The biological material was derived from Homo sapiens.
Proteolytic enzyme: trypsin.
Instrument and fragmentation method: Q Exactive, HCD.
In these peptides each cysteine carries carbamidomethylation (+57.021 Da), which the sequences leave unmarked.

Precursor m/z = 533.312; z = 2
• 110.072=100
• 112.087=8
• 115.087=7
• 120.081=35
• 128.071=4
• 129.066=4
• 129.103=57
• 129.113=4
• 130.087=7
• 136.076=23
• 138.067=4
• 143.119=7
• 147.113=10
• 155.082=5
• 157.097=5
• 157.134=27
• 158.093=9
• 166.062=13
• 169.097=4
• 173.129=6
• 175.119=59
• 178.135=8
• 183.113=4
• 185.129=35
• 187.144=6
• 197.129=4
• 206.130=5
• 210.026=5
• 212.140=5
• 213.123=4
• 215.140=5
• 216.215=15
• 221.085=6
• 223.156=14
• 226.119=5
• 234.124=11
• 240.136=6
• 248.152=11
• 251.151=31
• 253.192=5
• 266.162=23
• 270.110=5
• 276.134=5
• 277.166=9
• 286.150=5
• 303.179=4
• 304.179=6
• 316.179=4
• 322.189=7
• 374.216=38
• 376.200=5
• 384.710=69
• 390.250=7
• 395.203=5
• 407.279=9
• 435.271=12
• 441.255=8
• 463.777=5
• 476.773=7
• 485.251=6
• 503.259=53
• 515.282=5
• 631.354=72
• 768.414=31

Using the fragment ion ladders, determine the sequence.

The uncharged mass of the precursor at m/z 533.312 (2+) is 1064.609 Da.

y series read C-terminus first; origin at water plus a proton (19.018):
y1 175.119: +156.101 = R
y2 303.179: +128.060 = Q
y3 374.216: +71.037 = A
y4 503.259: +129.043 = E
y5 631.354: +128.095 = K
y6 768.414: +137.060 = H
Final y -> MH+: 297.20 = residues not identified by this step

The b ladder begins at 1.007 (a proton) and is read from the N-terminus:
b2 185.129: +184.122 = maybe A + L/I; order not shown
b4 435.271: +250.142 = maybe H + L/I; order not shown

Between the cleavages of b 185.129 and y 768.414, by the precursor mass: 113.08 = L/I

The steps fix [gap 184.122]LHKEAQR, where a mass stands for residues that they leave open. Mass does not tell L from I, so L stands for either.

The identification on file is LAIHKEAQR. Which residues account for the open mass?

184.122 = LA (calculated 184.121)
Peptide mass: 1064.609 Da (calculated).

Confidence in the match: 0.99
Assignments: imm(H) = 110.072 | imm(R-NH3) = 112.087 | imm(R) = 129.113 | a2 = 157.134 | y1-NH3 = 158.093 | y1 = 175.119 | b2 = 185.129 | internal IH-CO = 223.156 | internal IH = 251.151 | internal HK = 266.162 | y2-NH3 = 286.150 | y2 = 303.179 | y5++ = 316.179 | internal AIH = 322.189 | y3 = 374.216 | y6-NH3++ = 376.200 | y6++ = 384.710 | internal HKE = 395.203 | a4 = 407.279 | b4 = 435.271 | y7++ = 441.255 | y8++ = 476.773 | y4-H2O = 485.251 | y4 = 503.259 | y5 = 631.354 | y6 = 768.414